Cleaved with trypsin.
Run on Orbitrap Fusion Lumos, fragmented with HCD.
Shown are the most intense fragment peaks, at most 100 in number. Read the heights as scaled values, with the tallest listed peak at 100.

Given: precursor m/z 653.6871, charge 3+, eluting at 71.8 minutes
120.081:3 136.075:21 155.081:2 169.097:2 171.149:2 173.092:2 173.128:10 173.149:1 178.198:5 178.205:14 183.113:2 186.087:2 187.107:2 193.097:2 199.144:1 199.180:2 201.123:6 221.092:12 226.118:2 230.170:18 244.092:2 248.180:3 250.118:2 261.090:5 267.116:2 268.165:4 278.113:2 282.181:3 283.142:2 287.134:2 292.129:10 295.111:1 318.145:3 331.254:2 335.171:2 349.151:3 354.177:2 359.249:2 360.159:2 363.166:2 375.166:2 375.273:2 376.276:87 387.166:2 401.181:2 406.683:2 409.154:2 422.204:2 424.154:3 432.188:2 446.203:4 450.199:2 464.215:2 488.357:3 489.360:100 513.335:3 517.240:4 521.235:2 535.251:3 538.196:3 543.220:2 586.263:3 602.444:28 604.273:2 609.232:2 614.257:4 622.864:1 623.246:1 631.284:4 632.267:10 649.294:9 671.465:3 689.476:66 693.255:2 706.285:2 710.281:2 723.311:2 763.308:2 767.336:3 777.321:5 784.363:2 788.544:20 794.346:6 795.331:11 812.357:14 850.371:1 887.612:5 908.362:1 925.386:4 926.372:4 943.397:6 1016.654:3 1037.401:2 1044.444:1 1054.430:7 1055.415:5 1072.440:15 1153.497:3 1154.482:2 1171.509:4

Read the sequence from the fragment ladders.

Taking the precursor at m/z 653.6871 with its charge of 3+, we get a neutral mass of 1958.039 Da.

We read the y series from the C-terminus, starting from water plus a proton (19.018):
y1 376.276: +357.258 = K(+229.16)
y2 489.360: +113.084 = L/I
y3 602.444: +113.084 = L/I
y4 689.476: +87.032 = S
y5 788.544: +99.068 = V
y6 887.612: +99.068 = V
y7 1016.654: +129.042 = E
From the end of the y ladder to the whole peptide (MH+): 942.39 = residues left unassigned

Here is the b series, read from the N-terminus and starting from a proton (1.007):
b2 221.092: +220.085 = a gap, perhaps G + Y
b3 292.129: +71.037 = A
b4 363.166: +71.037 = A
b5 464.215: +101.049 = T
b6 535.251: +71.036 = A
b7 649.294: +114.043 = N
b8 812.357: +163.063 = Y
b9 943.397: +131.040 = M
b10 1072.440: +129.043 = E
b11 1171.509: +99.069 = V

From these steps alone: <220.085>AATANYMEVVSLLK[TMT6plex]. I and L are not distinguished.

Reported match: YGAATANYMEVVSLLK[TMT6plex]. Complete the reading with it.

The gap of 220.085 is YG, calculated 220.085.
The whole peptide comes to 1958.039 Da, against 1958.039 measured.

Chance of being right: 99%
Fragment annotation: 376.276: y1; 489.360: y2; 602.444: y3; 689.476: y4; 788.544: y5; 887.612: y6; 1016.654: y7; 221.092: b2; 292.129: b3; 363.166: b4; 464.215: b5; 535.251: b6; 649.294: b7; 812.357: b8; 943.397: b9; 1072.440: b10; 1171.509: b11; 359.249: y1-NH3; 671.465: y4-H2O; 446.203: b5-H2O; 517.240: b6-H2O; 631.284: b7-H2O; 632.267: b7-NH3; 794.346: b8-H2O; 795.331: b8-NH3; 925.386: b9-H2O; 926.372: b9-NH3; 1054.430: b10-H2O; 1055.415: b10-NH3; 1153.497: b11-H2O; 1154.482: b11-NH3; 193.097: a2; 335.171: a4; 784.363: a8; 1044.444: a10; 155.081: internal AT-H2O; 169.097: internal VS-H2O; 171.149: internal VV-CO; 173.092: internal AT; 173.128: internal SL-CO; 183.113: internal SL-H2O; 186.087: internal AN; 187.107: internal VS; 199.144: internal VV; 201.123: internal SL; 250.118: internal NY-CO; 261.090: internal ME; 267.116: internal YM-CO; 278.113: internal NY; 287.134: internal TAN; 295.111: internal YM; 349.151: internal ANY; 360.159: internal MEV; 409.154: internal NYM; 424.154: internal YME; 450.199: internal TANY; 538.196: internal NYME; 136.075: Imm-Y; 230.170: intact tag